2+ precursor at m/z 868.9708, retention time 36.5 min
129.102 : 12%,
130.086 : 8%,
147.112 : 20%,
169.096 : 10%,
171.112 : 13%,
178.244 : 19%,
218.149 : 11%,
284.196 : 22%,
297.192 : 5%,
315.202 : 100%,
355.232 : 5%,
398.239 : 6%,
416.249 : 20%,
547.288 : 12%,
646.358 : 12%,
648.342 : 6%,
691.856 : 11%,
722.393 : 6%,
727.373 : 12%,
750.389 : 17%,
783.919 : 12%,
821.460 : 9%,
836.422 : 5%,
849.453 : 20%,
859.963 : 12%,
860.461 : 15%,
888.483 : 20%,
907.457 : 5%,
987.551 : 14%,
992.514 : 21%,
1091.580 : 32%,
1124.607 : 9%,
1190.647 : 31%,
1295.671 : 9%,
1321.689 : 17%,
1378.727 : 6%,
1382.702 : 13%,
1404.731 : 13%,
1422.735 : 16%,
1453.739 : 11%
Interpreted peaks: 147.112 (y(1) +K), 218.149 (y(2) +A), 315.202 (y(3) +P), 416.249 (y(4) +T), 547.288 (y(5) +M), 646.358 (y(6) +V), 1382.702 (y(13)), 691.856 (y(13)++), 1453.739 (y(14) +A), 727.373 (y(14)++), 783.919 (y(15)++ +L), 171.112 (b(2) +GL), 284.196 (b(3) +L), 355.232 (b(4) +A), 992.514 (b(10)), 1091.580 (b(11) +V), 1190.647 (b(12) +V), 1321.689 (b(13) +M), 1422.735 (b(14) +T), 129.102 (y(1)-H2O), 130.086 (y(1)-NH3), 297.192 (y(3)-H2O), 398.239 (y(4)-H2O), 1404.731 (b(14)-H2O), 859.963 (parent-H2O++), 860.461 (parent-NH3++), 169.096 (int. PA)
Possible identities:
1. GLLATGNHVEVVMTPAK (99%)
Mods: none
Calculated mass: 1735.9291 Da
Mass error: -1.2 ppm
Matched intensity: 77%
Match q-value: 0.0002
Residues whose order the peaks leave open: G1-L2, T5-E10

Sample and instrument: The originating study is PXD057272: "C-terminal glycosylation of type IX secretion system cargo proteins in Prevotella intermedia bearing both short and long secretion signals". Organism(s): Prevotella intermedia ATCC 25611 = DSM 20706. The sample: strain: ATCC 25611; medium: brain-heart infusion and tryptic soy broth with hemin, vitamin K and cysteine; time: 24 h growth. Digest: trypsin. The instrument was Orbitrap Fusion Lumos, and the fragmentation method was HCD.